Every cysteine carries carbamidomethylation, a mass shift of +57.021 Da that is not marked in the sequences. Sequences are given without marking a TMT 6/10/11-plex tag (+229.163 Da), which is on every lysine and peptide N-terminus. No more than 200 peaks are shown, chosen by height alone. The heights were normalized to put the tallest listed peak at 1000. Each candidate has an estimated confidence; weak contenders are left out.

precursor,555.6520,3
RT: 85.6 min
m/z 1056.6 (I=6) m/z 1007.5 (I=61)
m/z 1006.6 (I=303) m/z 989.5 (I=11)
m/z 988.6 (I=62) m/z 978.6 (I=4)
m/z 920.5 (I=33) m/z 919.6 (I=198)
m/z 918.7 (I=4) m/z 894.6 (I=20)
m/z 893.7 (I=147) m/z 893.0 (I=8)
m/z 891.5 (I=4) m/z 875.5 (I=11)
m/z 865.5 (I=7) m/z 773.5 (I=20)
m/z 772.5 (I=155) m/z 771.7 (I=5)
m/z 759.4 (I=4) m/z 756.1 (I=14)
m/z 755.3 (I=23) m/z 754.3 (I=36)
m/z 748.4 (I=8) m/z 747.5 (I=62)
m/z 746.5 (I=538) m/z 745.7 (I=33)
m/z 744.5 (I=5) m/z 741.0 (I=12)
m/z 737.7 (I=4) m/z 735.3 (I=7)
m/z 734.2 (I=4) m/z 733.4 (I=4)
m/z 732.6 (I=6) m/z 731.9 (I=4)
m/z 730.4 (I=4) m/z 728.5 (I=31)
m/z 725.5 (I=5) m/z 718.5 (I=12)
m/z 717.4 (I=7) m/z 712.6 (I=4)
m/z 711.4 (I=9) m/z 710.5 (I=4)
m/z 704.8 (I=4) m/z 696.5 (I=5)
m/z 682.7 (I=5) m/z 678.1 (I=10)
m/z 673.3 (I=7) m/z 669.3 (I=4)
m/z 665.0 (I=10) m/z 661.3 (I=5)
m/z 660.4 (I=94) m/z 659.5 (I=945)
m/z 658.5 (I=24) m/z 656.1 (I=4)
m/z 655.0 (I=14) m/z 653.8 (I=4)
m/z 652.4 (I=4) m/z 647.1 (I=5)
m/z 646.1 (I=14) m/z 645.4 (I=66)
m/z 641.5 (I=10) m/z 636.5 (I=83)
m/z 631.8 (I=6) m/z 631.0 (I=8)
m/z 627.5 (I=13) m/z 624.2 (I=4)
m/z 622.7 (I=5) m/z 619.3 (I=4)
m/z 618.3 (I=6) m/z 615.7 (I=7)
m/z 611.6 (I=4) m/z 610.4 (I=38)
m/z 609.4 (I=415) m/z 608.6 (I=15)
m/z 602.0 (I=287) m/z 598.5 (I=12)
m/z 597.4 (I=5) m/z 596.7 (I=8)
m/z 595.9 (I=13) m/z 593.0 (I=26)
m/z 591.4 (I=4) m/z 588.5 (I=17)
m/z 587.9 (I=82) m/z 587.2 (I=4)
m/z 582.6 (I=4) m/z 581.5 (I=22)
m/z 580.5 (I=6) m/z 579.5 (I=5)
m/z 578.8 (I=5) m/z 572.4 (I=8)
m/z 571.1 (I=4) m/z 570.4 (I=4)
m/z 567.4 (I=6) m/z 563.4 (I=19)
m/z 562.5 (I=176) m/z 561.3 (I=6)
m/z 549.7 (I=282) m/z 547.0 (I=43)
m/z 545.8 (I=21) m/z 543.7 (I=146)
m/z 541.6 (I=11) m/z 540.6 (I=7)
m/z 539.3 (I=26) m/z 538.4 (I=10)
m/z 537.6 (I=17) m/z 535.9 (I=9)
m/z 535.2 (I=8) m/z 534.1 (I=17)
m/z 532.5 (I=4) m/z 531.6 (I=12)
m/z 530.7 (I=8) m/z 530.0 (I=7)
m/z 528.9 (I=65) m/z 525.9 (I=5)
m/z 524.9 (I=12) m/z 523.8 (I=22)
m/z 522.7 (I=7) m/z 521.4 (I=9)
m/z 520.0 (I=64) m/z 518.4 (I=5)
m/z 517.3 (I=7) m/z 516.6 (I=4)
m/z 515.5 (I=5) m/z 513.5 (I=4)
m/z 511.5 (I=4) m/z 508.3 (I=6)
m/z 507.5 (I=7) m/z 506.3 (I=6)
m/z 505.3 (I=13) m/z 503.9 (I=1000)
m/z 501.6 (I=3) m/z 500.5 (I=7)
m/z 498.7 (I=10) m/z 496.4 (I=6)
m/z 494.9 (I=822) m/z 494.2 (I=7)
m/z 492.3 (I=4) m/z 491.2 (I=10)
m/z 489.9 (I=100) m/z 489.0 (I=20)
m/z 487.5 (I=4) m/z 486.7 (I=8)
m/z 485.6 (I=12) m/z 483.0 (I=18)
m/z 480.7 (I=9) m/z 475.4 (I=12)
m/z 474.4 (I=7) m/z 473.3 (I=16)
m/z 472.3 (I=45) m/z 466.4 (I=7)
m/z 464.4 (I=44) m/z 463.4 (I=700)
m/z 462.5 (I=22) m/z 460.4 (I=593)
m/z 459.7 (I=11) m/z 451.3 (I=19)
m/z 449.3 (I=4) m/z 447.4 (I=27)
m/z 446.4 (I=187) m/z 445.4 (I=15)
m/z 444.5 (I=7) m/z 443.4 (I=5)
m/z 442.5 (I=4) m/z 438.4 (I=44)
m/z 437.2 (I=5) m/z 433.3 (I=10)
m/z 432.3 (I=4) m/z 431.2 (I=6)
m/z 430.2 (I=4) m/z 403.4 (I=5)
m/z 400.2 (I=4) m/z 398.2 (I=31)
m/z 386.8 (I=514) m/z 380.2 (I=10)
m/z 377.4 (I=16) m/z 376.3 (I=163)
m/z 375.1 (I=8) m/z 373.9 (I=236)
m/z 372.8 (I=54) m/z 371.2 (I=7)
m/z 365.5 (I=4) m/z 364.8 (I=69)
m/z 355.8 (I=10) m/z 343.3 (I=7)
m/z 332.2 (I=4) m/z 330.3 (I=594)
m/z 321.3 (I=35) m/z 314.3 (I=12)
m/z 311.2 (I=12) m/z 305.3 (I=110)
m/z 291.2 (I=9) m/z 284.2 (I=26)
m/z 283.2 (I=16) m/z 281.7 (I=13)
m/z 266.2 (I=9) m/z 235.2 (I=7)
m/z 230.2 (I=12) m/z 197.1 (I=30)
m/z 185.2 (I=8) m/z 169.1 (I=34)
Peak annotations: 376.3 = y1+; 463.4 = y2+; 562.5 = y3+; 659.5 = y4+; 330.3 = y4++; 746.5 = y5+; 373.9 = y5++; 893.7 = y6+; 528.9 = y7++; 472.3 = b2+; 609.4 = b3+; 305.3 = b3++; 772.5 = b4+; 386.8 = b4++; 919.6 = b5+; 460.4 = b5++; 1006.6 = b6+; 503.9 = b6++; 602.0 = b8++; 645.4 = b9++; 446.4 = y2-NH3+; 728.5 = y5-H2O+; 364.8 = y5-H2O++; 438.4 = y6-H2O++; 988.6 = b6-H2O+; 494.9 = b6-H2O++; 593.0 = b8-H2O++; 636.5 = b9-H2O++; 581.5 = a3+; 549.7 = parent-H2O+++; 377.4 = y1+ isotope; 464.4 = y2+ isotope; 473.3 = b2+ isotope; 563.4 = y3+ isotope; 610.4 = b3+ isotope; 660.4 = y4+ isotope; 747.5 = y5+ isotope; 773.5 = b4+ isotope; 894.6 = y6+ isotope; 920.5 = b5+ isotope; 989.5 = b6-H2O+ isotope; 1007.5 = b6+ isotope
Matches:
1. IEHYFSPVSK: 0.99
Precursor error: +0.1 ppm
Intensity explained: 83%
Organism: Homo sapiens
Observed mass: 1663.934 Da
Stretches of unproven order: I1-E2

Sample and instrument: Sample organism: Homo sapiens. Recorded for this sample: run type: fraction series; strain: Jurkat; material: cells; health: T-cell acute lymphoblastic leukemia cell line; time: 4 hours; tmt channels: vehicle (DMSO) x3, ALV1 1 µM, ALV2 1 µM; fraction: 8. Proteolysis was carried out with trypsin. Mass spectrometer Orbitrap Fusion Lumos, fragmentation CID. Low-resolution MS/MS; allow 0.5 m/z on fragment masses.